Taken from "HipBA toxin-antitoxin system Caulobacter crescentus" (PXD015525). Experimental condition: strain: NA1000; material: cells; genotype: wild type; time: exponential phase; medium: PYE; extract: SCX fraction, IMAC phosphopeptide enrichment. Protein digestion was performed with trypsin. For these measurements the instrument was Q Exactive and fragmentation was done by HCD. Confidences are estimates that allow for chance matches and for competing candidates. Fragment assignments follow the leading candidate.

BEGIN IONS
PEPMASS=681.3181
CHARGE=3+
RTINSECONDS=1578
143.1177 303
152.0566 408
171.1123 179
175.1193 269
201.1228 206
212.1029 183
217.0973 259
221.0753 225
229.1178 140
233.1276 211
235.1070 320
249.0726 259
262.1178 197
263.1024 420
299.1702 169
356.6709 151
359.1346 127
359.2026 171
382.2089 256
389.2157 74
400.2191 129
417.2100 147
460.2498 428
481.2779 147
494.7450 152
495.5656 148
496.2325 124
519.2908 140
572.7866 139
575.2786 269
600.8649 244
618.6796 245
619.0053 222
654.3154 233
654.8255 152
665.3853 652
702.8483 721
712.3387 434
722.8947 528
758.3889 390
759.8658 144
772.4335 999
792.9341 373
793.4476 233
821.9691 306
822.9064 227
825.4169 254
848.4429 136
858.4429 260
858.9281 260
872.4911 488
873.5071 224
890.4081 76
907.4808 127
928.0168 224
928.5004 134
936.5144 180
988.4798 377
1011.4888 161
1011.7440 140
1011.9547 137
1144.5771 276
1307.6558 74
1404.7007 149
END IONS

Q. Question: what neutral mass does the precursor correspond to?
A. 2040.932 Da, from (m/z − 1.00728) × 3.

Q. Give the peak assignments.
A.
| m/z | ion |
|---|---|
| 175.1193 | y1+ |
| 235.1070 | a2+ |
| 263.1024 | b2+ |
| 356.6709 | y6++ |
| 359.2026 | y3+ |
| 417.2100 | internal-PYGV |
| 460.2498 | y4+ |
| 494.7450 | y8++ |
| 572.7866 | y10++ |
| 575.2786 | y5+ |
| 654.3154 | y11++ |
| 702.8483 | y12++ |
| 712.3387 | y6+ |
| 759.8658 | y13++ |
| 825.4169 | y7+ |
| 988.4798 | y8+ |
| 1144.5771 | y10+ |
| 1307.6558 | y11+ |
| 1404.7007 | y12+ |

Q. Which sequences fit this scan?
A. FDFNNPYGVYLHDTPSR [almost certain]

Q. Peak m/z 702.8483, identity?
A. The annotation at m/z 702.8483 is y12++, which stands for the last 12 residues (PYGVYLHDTPSR), charge 2+.